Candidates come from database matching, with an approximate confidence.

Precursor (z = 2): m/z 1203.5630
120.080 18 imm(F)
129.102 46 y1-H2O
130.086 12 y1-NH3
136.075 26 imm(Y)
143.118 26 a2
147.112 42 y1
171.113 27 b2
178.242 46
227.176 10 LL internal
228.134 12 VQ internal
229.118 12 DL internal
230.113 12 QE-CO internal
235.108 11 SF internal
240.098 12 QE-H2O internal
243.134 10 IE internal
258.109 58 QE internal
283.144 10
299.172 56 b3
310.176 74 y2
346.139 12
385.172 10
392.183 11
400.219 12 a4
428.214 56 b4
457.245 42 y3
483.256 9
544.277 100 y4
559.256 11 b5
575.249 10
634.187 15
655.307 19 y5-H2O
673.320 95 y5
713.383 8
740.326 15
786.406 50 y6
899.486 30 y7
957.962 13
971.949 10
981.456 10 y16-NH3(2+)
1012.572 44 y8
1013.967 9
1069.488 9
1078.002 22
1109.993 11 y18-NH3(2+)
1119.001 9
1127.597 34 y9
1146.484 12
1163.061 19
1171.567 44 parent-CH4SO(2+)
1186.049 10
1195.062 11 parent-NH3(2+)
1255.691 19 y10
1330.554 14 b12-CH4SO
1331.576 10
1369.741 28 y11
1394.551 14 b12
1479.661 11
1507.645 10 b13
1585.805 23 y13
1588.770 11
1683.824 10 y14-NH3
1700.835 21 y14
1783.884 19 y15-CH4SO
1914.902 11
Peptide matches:
1) AVQEMM[Oxidation]DSENKDLLIESFYK, 0.65
2) AVQEM[Oxidation]MDSENKDLLIESFYK, 0.35
The peaks do not settle the modification site.
Neutral mass: 2405.111 Da

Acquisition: Sample origin: Prevotella intermedia ATCC 25611 = DSM 20706. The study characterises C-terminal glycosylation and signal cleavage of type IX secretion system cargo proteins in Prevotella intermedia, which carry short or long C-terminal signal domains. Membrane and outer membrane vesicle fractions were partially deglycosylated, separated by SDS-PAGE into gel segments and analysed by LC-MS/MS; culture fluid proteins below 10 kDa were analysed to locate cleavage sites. Recorded for this sample: strain: ATCC 25611; medium: brain-heart infusion and tryptic soy broth with hemin, vitamin K and cysteine; time: 24 h growth. The protease here was trypsin. Acquisition was done on Orbitrap Fusion Lumos.